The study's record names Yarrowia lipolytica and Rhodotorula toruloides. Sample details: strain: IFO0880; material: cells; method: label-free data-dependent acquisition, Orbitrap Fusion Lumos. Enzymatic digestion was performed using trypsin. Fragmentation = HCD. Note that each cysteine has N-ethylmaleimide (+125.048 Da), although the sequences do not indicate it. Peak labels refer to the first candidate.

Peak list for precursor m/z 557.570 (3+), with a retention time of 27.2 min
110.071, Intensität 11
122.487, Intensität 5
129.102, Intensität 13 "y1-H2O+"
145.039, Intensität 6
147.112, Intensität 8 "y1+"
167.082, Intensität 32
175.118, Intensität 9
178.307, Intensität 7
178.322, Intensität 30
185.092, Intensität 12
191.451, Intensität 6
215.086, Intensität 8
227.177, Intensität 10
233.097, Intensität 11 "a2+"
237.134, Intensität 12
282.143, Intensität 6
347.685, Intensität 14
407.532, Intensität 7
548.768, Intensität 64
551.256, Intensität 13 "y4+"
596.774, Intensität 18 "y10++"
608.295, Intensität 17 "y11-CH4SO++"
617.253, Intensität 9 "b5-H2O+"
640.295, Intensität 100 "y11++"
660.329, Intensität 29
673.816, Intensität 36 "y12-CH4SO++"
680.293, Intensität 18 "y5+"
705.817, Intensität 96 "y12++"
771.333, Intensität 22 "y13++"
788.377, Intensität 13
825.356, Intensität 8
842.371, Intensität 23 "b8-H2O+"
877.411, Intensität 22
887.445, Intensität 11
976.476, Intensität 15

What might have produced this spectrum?
  EMMSRPGAMEEM(+15.99)QK - 98%

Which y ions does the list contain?
y1, y4, y5, y10, y11, y12 and y13.

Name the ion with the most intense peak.
m/z 640.295 corresponds to y11++, i.e. the last 11 residues (SRPGAMEEMQK), charge 2+.

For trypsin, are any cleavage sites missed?
No missed sites.